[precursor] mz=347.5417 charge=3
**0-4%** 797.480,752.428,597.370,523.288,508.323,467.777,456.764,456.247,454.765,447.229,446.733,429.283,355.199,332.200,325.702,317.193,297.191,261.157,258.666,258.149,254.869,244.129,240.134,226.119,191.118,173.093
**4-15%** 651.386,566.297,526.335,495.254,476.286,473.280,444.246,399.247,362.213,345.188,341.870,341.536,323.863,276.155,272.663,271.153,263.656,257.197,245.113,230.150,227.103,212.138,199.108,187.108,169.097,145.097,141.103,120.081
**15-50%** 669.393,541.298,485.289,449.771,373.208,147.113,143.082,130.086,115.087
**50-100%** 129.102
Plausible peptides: {"AATKKPAPEK": 0.99}
Elemental formula: C46H81N13O14
Calculated mass: 1039.6026 Da
Matched intensity: 81%
Backbone bonds with an ion: 9 of 9
Protein match: Large ribosomal subunit protein uL4 (RPL4, P36578)
Protein positions: 402-411
Assigned peaks: a2 = 115.087, y1-H2O = 129.102, y1-NH3 = 130.086, int(PA-CO) = 141.103, b2 = 143.082, int(AT-CO) = 145.097, y1 = 147.113, int(PA) = 169.097, int(AT) = 173.093, y3(2+) = 187.108, int(PE-CO) = 199.108, int(TK-H2O) = 212.138, b3-H2O = 226.119, int(PE) = 227.103, int(TK) = 230.150, b3 = 244.129, int(KK) = 257.197, y5(2+) = 271.153, y2 = 276.155, int(KPA) = 297.191, y9(3+) = 323.863, b7-H2O(2+) = 325.702, p-H2O(3+) = 341.536, p-H2O(3+) isotope = 341.870, b4-NH3 = 355.199, y3 = 373.208, y7(2+) = 399.247, int(ATKK) = 429.283, y4 = 444.246, y8(2+) = 449.771, y9-H2O(2+) = 476.286, y9(2+) = 485.289, y5-H2O = 523.288, y5 = 541.298, b6 = 597.370, b7-NH3 = 651.386, y6 = 669.393, y7 = 797.480

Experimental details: Sample source (organism): Homo sapiens. Recorded for this sample: strain: SUP-B15; material: cells; extract: HLA class I bound peptides (immunoprecipitation); method: Q Exactive. Fragmentation: HCD.